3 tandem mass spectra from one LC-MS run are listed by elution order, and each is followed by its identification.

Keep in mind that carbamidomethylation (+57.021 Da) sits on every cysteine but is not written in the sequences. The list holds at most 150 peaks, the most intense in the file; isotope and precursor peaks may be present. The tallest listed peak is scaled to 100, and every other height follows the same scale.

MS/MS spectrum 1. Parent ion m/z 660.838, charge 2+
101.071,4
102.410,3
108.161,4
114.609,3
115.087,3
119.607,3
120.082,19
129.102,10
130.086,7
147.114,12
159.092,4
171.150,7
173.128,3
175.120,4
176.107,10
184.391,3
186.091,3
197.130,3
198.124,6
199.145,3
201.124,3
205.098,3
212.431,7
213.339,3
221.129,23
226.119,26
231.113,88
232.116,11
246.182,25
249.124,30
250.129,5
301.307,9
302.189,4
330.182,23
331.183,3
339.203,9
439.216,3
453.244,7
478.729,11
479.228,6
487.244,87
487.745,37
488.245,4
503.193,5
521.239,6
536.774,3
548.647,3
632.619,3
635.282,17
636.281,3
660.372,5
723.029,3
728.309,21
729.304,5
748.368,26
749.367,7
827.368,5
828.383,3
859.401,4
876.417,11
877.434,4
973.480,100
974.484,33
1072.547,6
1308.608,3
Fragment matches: 101.07 Imm-Q, 120.08 Imm-F, 129.10 y1-H2O, 130.09 y1-NH3, 147.11 y1, 173.13 TV-CO internal, 197.13 VP internal, 198.12 PQ-CO internal, 201.12 TV internal, 221.13 a2, 226.12 PQ internal, 231.11 b2-H2O, 232.12 b2-H2O 13C, 246.18 y2, 249.12 b2, 250.13 b2 13C, 330.18 b3-H2O, 331.18 b3-H2O 13C, 339.20 PQI internal, 453.24 PQIN internal, 478.73 y8-NH3²⁺, 479.23 y8-NH3²⁺ 13C, 487.24 y8²⁺, 487.75 y8²⁺ 13C, 488.25 y8²⁺ 13C2, 503.19 INCD internal, 521.24 y4, 536.77 y9²⁺, 635.28 y5, 636.28 y5 13C, 728.31 PQINCD internal, 748.37 y6, 749.37 y6 13C, 859.40 y7-NH3, 973.48 y8, 974.48 y8 13C, 1072.55 y9
ID: FTVPQINCDVK
Confidence: 99%
Alternative assignments: -
Mods: only the fixed ones; Organism: Homo sapiens; Measured neutral mass: 1319.661 Da; Order not shown by the fragments: F1-T2, P4-Q5, C8-D9

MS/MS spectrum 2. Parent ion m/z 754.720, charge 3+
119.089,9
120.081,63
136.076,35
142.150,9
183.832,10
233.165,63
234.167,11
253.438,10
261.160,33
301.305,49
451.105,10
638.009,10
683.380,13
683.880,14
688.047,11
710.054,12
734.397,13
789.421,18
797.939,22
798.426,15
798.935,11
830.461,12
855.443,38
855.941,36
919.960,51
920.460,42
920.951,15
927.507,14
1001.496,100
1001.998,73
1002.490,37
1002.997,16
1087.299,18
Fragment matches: 120.08 Imm-F, 136.08 Imm-Y, 233.17 a2, 234.17 a2 13C, 261.16 b2, 683.38 y12²⁺, 683.88 y12²⁺ 13C, 789.42 y14-NH3²⁺, 797.94 y14²⁺, 830.46 y7, 855.44 y15²⁺, 855.94 y15²⁺ 13C, 919.96 y16²⁺, 920.46 y16²⁺ 13C, 927.51 y8, 1001.50 y17²⁺, 1002.00 y17²⁺ 13C
ID: FLYEDQTGRPQPPSQPVFR
Confidence: 90%
Alternative assignments: -
Mods: none; Organism: Homo sapiens; Measured neutral mass: 2261.138 Da; Order not shown by the fragments: F1-L2, Q6-T7, G8-Q11, P13-R19

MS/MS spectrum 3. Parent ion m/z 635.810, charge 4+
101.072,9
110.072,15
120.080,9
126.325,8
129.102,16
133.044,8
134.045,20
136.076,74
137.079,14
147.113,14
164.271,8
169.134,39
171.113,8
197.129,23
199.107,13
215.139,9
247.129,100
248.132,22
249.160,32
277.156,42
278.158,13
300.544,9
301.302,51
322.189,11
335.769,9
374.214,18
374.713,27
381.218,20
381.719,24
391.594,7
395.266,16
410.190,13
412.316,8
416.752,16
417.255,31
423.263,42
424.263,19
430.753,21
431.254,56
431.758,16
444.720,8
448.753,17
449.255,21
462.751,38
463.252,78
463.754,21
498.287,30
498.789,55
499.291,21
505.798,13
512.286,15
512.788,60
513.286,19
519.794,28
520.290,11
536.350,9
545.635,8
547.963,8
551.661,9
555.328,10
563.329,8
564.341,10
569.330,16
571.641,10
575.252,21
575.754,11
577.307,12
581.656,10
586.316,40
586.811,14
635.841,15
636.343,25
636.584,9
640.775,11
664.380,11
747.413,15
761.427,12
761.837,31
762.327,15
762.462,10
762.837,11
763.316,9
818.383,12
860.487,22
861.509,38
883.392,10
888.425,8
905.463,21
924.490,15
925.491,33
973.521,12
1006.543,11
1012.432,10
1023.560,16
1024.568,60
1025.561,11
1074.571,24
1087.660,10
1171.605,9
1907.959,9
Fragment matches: 101.07 Imm-Q, 110.07 Imm-H, 120.08 Imm-F, 129.10 y1-H2O, 133.04 Imm-C(cam), 147.11 y1, 322.19 b3, 417.26 b4-H2O, 444.72 b8-NH3²⁺, 563.33 b5, 575.25 y9²⁺, 575.75 y9²⁺ 13C, 640.78 y10²⁺, 761.84 y12²⁺, 818.38 y13²⁺, 883.39 y7, 888.43 b8-NH3, 905.46 b8, 1012.43 y8
ID: ALHLQNNNILEMHEDTFCNVK
Confidence: 90%
Alternative assignments: -
Mods: only the fixed ones; Organism: Homo sapiens; Measured neutral mass: 2539.211 Da; Order not shown by the fragments: A1-H3, L4-Q5, L10-E11, D15-V20

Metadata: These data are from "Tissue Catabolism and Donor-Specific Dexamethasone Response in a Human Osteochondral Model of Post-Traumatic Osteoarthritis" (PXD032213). The material is from Homo sapiens. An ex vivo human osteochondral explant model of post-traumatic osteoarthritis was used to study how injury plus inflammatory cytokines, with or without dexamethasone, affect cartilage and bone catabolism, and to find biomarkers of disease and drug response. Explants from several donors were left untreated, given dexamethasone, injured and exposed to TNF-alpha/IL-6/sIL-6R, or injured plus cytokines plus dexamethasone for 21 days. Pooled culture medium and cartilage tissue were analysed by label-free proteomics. Proteins were subjected to digestion with trypsin. Mass spectrometer: Q Exactive HF-X. Fragmentation method: HCD.